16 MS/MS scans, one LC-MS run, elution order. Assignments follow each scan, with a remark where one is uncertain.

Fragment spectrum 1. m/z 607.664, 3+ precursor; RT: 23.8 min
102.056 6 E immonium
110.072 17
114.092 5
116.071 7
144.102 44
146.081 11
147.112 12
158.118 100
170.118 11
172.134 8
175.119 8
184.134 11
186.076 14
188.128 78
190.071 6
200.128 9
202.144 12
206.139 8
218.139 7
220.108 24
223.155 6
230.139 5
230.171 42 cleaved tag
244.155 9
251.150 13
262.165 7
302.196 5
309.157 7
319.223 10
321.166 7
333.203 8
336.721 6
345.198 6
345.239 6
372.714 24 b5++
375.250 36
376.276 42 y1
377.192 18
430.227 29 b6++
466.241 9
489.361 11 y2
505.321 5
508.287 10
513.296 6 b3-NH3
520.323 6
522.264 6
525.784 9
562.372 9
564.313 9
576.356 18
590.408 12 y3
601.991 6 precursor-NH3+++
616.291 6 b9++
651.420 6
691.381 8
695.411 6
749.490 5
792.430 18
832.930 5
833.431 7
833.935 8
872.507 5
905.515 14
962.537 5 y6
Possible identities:
* [TMT6plex]-SGRVDDNEETIK[TMT6plex]	75%
* none of these	25%

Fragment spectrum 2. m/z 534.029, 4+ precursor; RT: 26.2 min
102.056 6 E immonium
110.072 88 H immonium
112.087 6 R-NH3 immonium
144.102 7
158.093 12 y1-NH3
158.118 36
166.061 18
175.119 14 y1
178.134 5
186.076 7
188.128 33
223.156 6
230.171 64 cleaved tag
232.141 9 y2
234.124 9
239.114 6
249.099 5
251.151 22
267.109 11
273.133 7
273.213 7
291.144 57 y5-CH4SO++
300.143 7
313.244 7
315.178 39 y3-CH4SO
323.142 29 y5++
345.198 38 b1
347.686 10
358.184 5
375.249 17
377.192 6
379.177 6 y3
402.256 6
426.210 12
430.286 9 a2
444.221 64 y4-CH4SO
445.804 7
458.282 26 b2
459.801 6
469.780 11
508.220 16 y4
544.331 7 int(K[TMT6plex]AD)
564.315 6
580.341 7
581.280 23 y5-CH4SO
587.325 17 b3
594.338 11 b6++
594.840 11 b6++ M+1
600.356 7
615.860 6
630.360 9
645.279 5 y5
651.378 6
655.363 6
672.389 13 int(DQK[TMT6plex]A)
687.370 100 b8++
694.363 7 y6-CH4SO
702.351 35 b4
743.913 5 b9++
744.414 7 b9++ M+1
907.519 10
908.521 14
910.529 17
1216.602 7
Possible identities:
* [TMT6plex]-DIEDQK[TMT6plex]ADIHEM[Oxidation]GR at M+2	99%
Calculated monoisotopic mass: 2130.0781 Da | Matched intensity: 66% | Bond coverage: 11 of 13 | Protein: 3222402P14Rik protein (Ppp2r3a, B2RXC8) | Organism: Mus musculus | Order taken from the database: Q5-K6, A7-D8

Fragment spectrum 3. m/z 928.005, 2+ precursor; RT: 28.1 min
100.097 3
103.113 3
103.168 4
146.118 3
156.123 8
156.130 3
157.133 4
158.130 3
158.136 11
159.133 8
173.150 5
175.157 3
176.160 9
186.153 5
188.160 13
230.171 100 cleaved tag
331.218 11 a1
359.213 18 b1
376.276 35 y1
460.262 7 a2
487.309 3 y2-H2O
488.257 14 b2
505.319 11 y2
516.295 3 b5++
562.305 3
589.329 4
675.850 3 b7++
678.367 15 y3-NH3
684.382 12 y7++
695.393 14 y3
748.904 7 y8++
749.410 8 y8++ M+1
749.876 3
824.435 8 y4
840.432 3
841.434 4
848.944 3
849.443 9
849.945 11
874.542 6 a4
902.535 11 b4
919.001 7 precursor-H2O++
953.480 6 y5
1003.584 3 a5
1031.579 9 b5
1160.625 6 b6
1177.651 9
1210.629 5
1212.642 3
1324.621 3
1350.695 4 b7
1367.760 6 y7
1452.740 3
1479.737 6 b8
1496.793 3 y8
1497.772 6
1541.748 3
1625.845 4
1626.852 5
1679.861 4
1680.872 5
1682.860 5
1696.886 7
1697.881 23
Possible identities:
* [TMT6plex]-EEGK[TMT6plex]EEW[Trp->Kynurenin]EK[TMT6plex]	90%
Calculated monoisotopic mass: 1853.9979 Da | Matched intensity: 61% | Bond coverage: 7 of 8 | Protein: Titin (Ttn, A2ASS6) | Organism: Mus musculus | Order taken from the database: G3-K4

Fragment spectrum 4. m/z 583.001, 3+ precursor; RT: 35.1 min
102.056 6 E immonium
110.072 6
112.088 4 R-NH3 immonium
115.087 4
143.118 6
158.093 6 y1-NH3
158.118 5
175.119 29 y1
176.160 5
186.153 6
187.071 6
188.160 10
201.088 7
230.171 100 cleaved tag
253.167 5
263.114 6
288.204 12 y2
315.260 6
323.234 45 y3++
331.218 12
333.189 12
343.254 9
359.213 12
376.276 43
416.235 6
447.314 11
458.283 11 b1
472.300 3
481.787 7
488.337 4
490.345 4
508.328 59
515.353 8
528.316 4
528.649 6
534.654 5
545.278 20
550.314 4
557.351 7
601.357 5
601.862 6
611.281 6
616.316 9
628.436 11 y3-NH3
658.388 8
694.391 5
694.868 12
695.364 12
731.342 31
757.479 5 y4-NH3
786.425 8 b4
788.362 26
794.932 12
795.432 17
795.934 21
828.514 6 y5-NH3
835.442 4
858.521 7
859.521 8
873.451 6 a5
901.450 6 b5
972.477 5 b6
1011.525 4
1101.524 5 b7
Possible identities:
* [TMT6plex]-K[Succinyl]AQEDAEK[TMT6plex]LR at M+1	90%
Calculated monoisotopic mass: 1744.9725 Da | Matched intensity: 35% | Bond coverage: 7 of 9 | Protein: Rab GTPase-binding effector protein 1 (Rabep1, O35551) | Organism: Mus musculus | Order taken from the database: A2-E4
Probably co-isolated: [TMT6plex]-EGEADGIAELRK[TMT6plex] (3+, m/z 582.66): y1 376.276, b2 416.235, b3 545.278, b4 616.316, b5 731.342, b6 788.362

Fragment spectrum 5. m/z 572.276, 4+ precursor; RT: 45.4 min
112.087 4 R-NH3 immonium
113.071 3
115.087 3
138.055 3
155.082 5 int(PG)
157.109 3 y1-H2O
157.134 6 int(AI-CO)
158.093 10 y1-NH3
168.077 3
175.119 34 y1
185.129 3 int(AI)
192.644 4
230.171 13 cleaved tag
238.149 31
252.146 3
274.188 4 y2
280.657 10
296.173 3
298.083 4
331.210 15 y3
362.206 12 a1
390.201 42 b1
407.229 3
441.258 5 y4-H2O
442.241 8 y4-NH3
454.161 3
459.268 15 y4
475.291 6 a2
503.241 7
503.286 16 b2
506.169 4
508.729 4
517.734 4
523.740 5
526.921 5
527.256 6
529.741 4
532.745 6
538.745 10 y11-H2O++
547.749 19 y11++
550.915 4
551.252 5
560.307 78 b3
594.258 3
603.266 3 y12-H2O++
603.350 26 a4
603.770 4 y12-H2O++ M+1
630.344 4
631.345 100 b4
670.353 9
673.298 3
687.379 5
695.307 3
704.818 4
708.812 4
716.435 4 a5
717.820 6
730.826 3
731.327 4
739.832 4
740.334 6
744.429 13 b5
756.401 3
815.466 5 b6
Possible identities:
* [TMT6plex]-C[Carbamidomethyl]IGAIAM[Oxidation]TEPGAGSDLQGVR and a calcium ion in place of two protons (+37.947 Da), position not fixed by the fragments	80%
* [TMT6plex]-C[Carbamidomethyl]IGAIAMTEP[Oxidation]GAGSDLQGVR with a calcium ion in place of two protons (+37.947 Da); the site is not settled	5%
Protein: Long-chain specific acyl-CoA dehydrogenase, mitochondrial (Acadl, P51174) | Organism: Mus musculus

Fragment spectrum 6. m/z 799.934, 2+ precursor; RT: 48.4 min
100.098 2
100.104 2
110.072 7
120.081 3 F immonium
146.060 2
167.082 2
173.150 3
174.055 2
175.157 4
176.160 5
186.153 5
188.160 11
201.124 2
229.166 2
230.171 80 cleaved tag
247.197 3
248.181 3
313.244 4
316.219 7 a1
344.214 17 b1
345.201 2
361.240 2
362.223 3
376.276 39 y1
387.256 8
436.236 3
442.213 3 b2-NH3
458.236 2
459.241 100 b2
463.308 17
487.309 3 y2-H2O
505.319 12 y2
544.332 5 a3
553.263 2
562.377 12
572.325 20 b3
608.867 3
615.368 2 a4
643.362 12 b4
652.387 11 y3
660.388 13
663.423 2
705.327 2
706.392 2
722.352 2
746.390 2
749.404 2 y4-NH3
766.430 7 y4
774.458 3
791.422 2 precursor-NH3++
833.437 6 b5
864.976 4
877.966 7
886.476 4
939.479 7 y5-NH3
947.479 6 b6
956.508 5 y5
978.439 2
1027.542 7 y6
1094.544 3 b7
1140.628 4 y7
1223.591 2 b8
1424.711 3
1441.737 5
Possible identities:
* [TMT6plex]-NDIAW[Trp->Kynurenin]NFEK[TMT6plex]	90%
Calculated monoisotopic mass: 1597.8506 Da | Matched intensity: 69% | Bond coverage: 8 of 8 | Protein: Glutathione peroxidase 1 (Gpx1, P11352) | Organism: Mus musculus | Order taken from the database: none

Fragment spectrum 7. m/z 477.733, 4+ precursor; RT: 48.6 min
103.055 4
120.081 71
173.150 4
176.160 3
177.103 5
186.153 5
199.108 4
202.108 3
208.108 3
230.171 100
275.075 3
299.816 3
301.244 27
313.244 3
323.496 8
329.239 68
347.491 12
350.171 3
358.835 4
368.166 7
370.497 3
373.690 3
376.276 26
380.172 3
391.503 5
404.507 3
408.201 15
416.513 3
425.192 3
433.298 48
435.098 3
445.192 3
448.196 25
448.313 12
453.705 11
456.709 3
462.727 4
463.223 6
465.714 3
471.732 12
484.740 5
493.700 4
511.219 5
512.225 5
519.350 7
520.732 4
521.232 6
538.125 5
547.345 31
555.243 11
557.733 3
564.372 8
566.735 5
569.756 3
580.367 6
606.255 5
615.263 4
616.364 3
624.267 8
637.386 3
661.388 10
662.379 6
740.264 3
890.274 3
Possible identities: none found

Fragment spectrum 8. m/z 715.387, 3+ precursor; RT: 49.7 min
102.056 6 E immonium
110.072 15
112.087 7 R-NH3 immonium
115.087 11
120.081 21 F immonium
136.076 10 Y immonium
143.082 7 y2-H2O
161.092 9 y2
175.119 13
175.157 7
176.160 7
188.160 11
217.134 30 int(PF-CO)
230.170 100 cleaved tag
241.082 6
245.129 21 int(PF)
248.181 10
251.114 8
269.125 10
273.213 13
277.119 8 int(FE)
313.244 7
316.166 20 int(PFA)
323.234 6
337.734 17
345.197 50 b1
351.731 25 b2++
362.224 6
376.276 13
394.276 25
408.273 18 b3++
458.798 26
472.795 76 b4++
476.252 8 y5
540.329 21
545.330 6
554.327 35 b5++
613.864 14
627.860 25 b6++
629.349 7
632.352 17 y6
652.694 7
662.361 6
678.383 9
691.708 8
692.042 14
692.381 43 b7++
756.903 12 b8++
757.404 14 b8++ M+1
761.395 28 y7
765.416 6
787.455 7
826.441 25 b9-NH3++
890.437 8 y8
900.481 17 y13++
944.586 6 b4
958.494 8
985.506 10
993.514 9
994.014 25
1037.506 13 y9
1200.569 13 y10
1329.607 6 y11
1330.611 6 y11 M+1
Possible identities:
* [TMT6plex]-DK[TMT6plex]LEYFEERPFAAA	99%
Calculated monoisotopic mass: 2143.1356 Da | Matched intensity: 65% | Bond coverage: 10 of 13 | Protein: Atypical kinase COQ8A, mitochondrial (Coq8a, Q60936) | Organism: Mus musculus | Order taken from the database: P10-A12

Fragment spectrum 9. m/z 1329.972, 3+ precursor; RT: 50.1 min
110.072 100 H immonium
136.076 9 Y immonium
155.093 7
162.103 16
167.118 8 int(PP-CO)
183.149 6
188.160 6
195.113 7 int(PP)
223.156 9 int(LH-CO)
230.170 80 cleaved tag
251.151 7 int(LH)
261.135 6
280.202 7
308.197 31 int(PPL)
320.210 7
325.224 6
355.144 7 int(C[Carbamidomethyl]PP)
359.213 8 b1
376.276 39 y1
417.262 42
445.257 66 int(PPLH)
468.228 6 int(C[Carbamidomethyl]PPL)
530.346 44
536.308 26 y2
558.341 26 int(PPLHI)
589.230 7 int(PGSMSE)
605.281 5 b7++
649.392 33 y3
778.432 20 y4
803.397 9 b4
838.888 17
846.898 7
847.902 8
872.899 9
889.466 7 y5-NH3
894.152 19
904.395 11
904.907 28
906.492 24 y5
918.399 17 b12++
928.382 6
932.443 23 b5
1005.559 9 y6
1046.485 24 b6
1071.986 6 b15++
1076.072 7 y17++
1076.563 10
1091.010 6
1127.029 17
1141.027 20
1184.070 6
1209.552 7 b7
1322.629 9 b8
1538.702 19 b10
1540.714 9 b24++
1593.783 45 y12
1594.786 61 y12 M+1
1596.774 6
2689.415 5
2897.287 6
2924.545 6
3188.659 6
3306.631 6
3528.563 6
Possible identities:
* [TMT6plex]-ESEK[Succinyl]ENYLSEHC[Carbamidomethyl]PPLHIPGSMSEVQELC[Carbamidomethyl]K[TMT6plex] at M+2	90%
Calculated monoisotopic mass: 3984.8949 Da | Matched intensity: 69% | Bond coverage: 16 of 28 | Protein: Troponin I, fast skeletal muscle (Tnni2, P13412) | Organism: Mus musculus | Order taken from the database: S2-K4, S9-E10, H11-C12, P13-L15, H16-I17, P18-E23

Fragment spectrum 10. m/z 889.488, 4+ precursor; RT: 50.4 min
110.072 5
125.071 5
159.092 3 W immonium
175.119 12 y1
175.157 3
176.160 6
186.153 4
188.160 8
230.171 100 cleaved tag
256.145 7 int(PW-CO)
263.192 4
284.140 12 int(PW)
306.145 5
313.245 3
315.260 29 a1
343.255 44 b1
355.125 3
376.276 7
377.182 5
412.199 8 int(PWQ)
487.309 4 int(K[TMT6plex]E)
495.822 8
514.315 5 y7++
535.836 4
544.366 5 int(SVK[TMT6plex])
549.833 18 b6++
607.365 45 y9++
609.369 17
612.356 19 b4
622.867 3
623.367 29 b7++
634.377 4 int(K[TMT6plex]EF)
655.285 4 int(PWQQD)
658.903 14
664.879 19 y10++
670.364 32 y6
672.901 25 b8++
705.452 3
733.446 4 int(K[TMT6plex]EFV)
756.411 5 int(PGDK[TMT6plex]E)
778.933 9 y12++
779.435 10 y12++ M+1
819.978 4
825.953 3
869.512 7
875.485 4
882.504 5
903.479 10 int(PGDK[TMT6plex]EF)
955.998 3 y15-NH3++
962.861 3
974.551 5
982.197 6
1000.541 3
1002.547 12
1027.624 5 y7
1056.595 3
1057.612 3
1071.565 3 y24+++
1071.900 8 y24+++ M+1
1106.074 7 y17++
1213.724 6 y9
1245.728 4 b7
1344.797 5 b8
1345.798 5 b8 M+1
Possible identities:
* [TMT6plex]-LPGDK[TMT6plex]EFVPWQQDLDDSVK[TMT6plex]PAQQAR	99%
Calculated monoisotopic mass: 3553.9138 Da | Matched intensity: 75% | Bond coverage: 11 of 24 | Protein: 5'-AMP-activated protein kinase subunit beta-2 (Prkab2, Q6PAM0) | Organism: Mus musculus | Order taken from the database: P2-D4, K5-E6, P9-D13, L14-D15, S17-V18, P20-A24

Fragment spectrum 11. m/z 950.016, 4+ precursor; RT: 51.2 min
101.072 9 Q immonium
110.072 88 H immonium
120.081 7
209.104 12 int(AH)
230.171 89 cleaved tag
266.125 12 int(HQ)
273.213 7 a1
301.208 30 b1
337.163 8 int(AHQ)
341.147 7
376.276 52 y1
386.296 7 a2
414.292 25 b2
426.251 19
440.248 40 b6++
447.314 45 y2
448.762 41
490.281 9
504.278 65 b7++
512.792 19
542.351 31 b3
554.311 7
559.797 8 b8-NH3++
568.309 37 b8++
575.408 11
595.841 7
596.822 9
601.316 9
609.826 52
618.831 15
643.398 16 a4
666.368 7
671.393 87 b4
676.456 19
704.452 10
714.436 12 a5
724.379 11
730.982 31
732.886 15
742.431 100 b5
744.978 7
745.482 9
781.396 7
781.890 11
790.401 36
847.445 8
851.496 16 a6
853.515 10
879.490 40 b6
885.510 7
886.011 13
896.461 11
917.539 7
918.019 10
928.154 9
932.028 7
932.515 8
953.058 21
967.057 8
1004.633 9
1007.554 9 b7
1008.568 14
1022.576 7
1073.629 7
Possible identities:
* [TMT6plex]-ALQEAHQQALDDLQAEEDK[Succinyl]VNTLTK[TMT6plex]AK[TMT6plex] at M+2	20%
* [TMT6plex]-ALQEAHQQALDDLQ[Deamidated]AEEDK[Succinyl]VNTLTK[TMT6plex]AK[TMT6plex] at M+1	15%
* [TMT6plex]-ALQEAHQQALDDLQAEEDK[Succinyl]VN[Deamidated]TLTK[TMT6plex]AK[TMT6plex] at M+1	5%
* none of these	60%

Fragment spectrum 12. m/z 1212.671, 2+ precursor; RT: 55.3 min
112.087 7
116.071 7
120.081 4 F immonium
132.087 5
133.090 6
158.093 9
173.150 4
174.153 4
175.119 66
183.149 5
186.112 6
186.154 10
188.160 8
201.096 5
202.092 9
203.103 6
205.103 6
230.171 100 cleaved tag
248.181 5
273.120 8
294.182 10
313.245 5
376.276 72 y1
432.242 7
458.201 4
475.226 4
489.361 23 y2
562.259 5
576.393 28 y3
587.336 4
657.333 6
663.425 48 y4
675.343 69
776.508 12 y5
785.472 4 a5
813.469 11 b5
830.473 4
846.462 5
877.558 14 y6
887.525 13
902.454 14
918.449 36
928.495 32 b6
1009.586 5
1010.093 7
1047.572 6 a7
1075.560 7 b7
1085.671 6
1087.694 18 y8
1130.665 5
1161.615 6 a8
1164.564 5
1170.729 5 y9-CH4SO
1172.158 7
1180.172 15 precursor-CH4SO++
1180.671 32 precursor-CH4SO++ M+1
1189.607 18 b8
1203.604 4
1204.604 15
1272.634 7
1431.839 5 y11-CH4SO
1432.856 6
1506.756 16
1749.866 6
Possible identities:
* [TMT6plex]-LQGGK[Succinyl]DFNM[Oxidation]PLTISSLK[TMT6plex] at M+1	90%
Calculated monoisotopic mass: 2422.3183 Da | Matched intensity: 50% | Bond coverage: 11 of 16 | Protein: PDZ and LIM domain protein 5 (Pdlim5, Q8CI51) | Organism: Mus musculus | Order taken from the database: L1-K5, P10-L11

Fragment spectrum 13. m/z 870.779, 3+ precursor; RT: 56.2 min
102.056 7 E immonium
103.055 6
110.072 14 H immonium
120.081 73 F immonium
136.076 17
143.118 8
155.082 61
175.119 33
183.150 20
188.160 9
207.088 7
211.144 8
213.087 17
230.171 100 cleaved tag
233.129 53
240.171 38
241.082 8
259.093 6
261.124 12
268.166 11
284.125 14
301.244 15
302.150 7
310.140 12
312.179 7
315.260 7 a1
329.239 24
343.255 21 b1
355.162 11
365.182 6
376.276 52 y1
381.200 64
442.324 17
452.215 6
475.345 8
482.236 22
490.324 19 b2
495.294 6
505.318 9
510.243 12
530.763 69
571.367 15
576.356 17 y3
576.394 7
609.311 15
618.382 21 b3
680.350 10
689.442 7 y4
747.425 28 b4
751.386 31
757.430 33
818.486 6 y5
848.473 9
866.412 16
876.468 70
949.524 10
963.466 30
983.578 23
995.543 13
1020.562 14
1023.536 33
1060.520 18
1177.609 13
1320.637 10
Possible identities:
* [TMT6plex]-IFQEHK[Succinyl]NC[Carbamidomethyl]GEMSEIEAK[TMT6plex] at M+2	80%
* [TMT6plex]-IFQEHK[Succinyl]N[Deamidated]C[Carbamidomethyl]GEMSEIEAK[TMT6plex] at M+1	5%
Protein: Talin-2 (Tln2, Q71LX4) | Organism: Mus musculus

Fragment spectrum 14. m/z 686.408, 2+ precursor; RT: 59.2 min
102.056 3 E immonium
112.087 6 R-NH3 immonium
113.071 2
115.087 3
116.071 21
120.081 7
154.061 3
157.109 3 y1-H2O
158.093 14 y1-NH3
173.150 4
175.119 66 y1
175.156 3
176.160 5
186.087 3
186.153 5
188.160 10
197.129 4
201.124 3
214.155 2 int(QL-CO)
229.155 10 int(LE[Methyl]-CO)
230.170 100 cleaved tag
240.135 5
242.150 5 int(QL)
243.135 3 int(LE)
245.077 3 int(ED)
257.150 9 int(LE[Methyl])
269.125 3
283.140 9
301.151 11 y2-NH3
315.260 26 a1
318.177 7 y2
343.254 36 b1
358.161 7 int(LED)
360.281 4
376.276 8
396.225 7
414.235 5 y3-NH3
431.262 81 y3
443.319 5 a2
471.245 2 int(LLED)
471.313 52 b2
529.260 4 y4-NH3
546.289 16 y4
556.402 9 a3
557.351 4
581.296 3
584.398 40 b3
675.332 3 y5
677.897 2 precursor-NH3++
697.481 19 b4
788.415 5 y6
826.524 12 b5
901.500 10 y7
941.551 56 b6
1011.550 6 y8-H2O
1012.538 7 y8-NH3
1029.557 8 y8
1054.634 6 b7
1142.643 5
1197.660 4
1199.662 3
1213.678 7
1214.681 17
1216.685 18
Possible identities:
* [TMT6plex]-LQLLEDLE[Methyl]R	90%
Calculated monoisotopic mass: 1370.7972 Da | Matched intensity: 79% | Bond coverage: 8 of 8 | Protein: Laminin subunit beta-1 (Lamb1, P02469) | Organism: Mus musculus | Order taken from the database: none

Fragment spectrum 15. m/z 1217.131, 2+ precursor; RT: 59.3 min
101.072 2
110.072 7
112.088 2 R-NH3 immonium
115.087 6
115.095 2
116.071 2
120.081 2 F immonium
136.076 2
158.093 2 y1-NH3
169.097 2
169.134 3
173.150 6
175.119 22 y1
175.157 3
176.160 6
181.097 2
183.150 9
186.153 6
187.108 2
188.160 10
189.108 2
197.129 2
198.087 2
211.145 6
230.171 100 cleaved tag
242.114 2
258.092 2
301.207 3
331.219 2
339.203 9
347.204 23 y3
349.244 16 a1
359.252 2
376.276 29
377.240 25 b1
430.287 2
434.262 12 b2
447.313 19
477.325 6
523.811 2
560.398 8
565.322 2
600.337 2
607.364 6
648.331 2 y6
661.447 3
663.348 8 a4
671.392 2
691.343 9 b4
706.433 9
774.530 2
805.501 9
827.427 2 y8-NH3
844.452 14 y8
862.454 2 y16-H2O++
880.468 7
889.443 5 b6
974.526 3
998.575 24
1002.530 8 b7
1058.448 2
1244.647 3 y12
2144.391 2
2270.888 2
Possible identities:
* [TMT6plex]-FGPC[Carbamidomethyl]PTLWASLEPVSVDTAR at M+1	99%
Calculated monoisotopic mass: 2431.2409 Da | Matched intensity: 51% | Bond coverage: 10 of 19 | Protein: FH1/FH2 domain-containing protein 1 (Fhod1, Q6P9Q4) | Organism: Mus musculus | Order taken from the database: P3-C4, P5-T6, A9-E12, P13-V14, S15-D17, T18-A19

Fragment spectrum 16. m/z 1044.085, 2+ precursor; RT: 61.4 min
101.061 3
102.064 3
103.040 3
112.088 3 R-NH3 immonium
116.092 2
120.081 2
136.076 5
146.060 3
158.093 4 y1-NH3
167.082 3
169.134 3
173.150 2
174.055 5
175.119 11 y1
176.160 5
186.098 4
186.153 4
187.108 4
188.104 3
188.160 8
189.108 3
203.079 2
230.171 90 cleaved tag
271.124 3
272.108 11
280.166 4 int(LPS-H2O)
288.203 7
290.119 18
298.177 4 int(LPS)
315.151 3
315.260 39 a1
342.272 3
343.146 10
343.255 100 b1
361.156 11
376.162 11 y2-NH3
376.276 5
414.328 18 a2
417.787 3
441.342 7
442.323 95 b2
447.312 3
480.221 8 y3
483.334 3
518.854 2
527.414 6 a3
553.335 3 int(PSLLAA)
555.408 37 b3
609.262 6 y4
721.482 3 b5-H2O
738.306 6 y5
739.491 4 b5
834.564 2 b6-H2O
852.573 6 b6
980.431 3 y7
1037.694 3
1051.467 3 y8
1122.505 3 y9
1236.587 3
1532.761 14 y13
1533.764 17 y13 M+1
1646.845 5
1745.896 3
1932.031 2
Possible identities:
* [TMT6plex]-LVLPSLLAALEEESW[Dioxidation]R	90%
Calculated monoisotopic mass: 2086.1513 Da | Matched intensity: 74% | Bond coverage: 12 of 15 | Protein: Stalled ribosome sensor GCN1 (Gcn1, E9PVA8) | Organism: Mus musculus | Order taken from the database: P4-S5, L10-E11, S14-W15

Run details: Sample source (organism): Mus musculus. Muscle cryosections lysed in SDS, filter-aided digestion with trypsin, TMT10plex labelling, IPG-IEF pH 3.7-4.9 peptide fractionation; nanoLC C18 with DMSO/formic acid gradient, Q Exactive data-dependent top-5 HCD. Sample conditions: strain: C57BL/6 background; material: tibialis anterior muscle; health: mixed: healthy and Duchenne muscular dystrophy models; time: 16 weeks of age; multiplexed genotypes: wild type, mdx, mdx52 (3 mice each); fraction: IEF fraction 40. enzyme=trypsin. Run on Q Exactive, fragmented with HCD.